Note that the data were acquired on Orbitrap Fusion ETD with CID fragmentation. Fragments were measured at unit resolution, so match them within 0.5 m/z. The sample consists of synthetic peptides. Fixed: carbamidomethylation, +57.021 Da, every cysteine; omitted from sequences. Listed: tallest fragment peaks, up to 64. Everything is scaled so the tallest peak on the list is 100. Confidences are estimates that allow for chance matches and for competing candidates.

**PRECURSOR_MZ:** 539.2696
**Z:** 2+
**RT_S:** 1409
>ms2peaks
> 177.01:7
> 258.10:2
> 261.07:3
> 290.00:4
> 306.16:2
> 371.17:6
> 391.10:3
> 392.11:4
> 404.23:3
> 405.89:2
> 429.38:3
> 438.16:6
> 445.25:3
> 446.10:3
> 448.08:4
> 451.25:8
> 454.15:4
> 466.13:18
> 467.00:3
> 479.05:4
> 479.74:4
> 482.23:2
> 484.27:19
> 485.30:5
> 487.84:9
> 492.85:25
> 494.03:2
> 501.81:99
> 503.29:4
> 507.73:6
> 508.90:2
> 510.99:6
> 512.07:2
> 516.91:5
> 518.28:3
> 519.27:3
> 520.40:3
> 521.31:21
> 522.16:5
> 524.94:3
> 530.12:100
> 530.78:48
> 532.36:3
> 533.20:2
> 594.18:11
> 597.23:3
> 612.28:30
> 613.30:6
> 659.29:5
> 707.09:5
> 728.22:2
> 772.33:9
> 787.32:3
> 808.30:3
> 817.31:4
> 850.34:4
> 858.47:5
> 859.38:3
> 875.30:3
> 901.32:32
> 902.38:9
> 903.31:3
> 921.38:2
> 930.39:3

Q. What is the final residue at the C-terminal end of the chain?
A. Residue: glycine (G).

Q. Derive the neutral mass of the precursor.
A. Neutral mass: 1076.525 Da; formula: (m/z − 1.00728) × 2.

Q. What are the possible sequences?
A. RTLLQCETG
Chance of being right: 99%

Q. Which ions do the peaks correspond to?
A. 177.01: y2 | 258.10: b2 | 306.16: y3 | 371.17: b3 | 448.08: y4-H2O | 451.25: b7++ | 466.13: y4 | 467.00: y4 M+1 | 484.27: b4 | 485.30: b4 M+1 | 492.85: b8-H2O++ | 501.81: b8++ | 530.12: prec-H2O++ | 594.18: y5 | 612.28: b5 | 613.30: b5 M+1 | 772.33: b6 | 901.32: b7 | 902.38: b7 M+1 | 921.38: y8

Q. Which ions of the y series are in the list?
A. y2, y3, y4, y5 and y8.